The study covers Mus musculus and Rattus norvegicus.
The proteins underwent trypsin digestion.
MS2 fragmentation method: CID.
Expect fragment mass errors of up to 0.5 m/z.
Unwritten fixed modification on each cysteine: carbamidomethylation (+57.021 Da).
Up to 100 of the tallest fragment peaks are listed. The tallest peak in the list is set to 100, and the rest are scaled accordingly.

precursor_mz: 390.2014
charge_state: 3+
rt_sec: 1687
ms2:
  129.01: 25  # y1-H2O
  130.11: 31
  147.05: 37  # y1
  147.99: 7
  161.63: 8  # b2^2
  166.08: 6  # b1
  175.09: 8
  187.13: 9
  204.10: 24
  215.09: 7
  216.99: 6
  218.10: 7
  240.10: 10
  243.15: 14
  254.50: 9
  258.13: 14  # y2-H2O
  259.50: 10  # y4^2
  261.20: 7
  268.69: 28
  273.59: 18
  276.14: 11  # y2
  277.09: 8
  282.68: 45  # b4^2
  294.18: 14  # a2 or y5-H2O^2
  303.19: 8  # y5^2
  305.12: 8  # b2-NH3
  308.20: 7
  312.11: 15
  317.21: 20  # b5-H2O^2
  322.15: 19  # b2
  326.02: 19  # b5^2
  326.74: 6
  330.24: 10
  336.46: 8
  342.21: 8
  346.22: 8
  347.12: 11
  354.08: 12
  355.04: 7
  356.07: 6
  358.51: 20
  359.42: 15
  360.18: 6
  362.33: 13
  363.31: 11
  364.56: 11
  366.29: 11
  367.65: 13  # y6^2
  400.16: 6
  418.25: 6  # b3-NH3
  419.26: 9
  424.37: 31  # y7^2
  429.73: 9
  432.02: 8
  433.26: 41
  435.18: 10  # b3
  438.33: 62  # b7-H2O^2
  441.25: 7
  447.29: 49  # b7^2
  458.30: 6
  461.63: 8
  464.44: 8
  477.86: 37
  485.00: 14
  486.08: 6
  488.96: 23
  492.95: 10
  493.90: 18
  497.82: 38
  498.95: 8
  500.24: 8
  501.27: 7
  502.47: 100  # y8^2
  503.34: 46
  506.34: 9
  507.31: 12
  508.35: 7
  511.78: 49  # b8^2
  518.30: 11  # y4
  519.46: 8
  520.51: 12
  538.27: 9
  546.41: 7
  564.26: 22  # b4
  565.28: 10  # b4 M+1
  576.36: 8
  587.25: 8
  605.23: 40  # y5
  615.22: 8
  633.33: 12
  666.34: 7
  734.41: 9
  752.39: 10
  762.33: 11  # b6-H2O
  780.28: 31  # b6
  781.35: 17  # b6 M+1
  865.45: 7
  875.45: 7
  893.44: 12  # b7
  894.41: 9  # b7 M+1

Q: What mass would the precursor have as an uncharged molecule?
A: The calculation (m/z − 1.00728) × 3 returns 1167.582 Da.

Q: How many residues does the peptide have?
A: 9 amino acid residues.

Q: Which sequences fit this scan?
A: (+27.99)-HRIESELEK [very likely]